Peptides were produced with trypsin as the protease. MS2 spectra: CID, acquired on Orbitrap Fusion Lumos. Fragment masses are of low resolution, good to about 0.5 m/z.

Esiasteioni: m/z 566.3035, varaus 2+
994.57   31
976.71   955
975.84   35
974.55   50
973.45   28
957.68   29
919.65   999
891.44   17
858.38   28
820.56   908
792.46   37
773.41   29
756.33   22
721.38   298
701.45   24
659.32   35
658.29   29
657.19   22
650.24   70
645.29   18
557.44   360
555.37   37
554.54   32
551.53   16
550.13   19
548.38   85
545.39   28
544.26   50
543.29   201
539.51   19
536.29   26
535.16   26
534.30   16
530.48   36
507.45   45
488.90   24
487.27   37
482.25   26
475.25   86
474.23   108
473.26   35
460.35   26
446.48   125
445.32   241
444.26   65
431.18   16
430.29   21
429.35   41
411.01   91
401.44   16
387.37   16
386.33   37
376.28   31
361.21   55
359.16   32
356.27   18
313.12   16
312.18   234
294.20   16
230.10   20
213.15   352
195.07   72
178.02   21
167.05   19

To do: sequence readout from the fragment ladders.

A precursor at m/z 566.3035 with charge 2+ means a neutral mass of 1130.592 Da.

y-ion series, C-terminus onward, starting at 19.018 (water plus a proton):
y2 213.15: +194.13 = a mass that would fit G + H, or P + P
y3 312.18: +99.03 = V
y4 411.01: +98.83 = V
y5 482.25: +71.24 = A
y7 773.41: +291.16 = a mass that would fit C(+57.02) + M, or Q + Y
Step from the last y ion to MH+: 358.19 = E with the terminal +229.16

b ladder, read from the N-terminal end, beginning with a proton (1.007):
b1 359.16: +358.15 = E with the terminal +229.16
b2 487.27: +128.11 = Q
b3 650.24: +162.97 = Y
b4 721.38: +71.14 = A
b5 820.56: +99.18 = V
b6 919.65: +99.09 = V
b7 976.71: +57.06 = G
The last b ion falls 136.88 short of MH+ minus water, which corresponds to H

[TMT6plex]-EQYAVVGH is the matched peptide, and its calculated mass is 1130.592 Da.

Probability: 99%
Peak assignments: 195.07 = y2-H2O, 213.15 = y2, 312.18 = y3, 359.16 = b1, 411.01 = y4, 482.25 = y5, 487.27 = b2, 557.44 = prec-H2O 2+, 650.24 = b3, 721.38 = b4, 756.33 = y7-NH3, 773.41 = y7, 792.46 = a5, 820.56 = b5, 919.65 = b6, 976.71 = b7